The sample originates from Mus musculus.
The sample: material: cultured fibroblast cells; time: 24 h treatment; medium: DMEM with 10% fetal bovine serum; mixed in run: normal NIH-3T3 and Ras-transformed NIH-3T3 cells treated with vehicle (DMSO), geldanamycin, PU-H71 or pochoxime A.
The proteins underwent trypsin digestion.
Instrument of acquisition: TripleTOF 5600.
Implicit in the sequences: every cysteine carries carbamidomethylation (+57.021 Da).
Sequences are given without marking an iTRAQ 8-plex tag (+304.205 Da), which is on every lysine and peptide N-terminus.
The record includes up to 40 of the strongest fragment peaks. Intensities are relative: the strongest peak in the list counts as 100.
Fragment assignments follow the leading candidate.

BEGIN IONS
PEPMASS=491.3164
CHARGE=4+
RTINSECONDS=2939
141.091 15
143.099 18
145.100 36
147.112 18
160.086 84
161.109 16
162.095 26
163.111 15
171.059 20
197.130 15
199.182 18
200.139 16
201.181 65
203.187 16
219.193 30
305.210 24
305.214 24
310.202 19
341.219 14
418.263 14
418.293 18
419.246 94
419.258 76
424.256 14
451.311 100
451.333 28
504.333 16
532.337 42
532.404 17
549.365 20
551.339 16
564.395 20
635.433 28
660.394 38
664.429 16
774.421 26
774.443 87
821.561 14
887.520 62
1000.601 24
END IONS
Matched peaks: y1 +K (451.311), y2 +I (564.395), y3 +A (635.433), b1 +N (419.258), b2 +L (532.337), b3 +Q (660.394), b4 +N (774.443), b5 +L (887.520), b6 +L (1000.601), a2 (504.333), int. NLL (341.219), intact tag (305.210)
Best match: NLQNLLILTAIK 0.99
Modifications: only the fixed ones
Formula: C76[13C]14H160N22[15N]2O23
Monoisotopic mass: 1961.2499 Da
Intensity explained: 42%
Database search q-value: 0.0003
Neutral mass: 1961.236 Da
Stretches of unproven order: I7-T9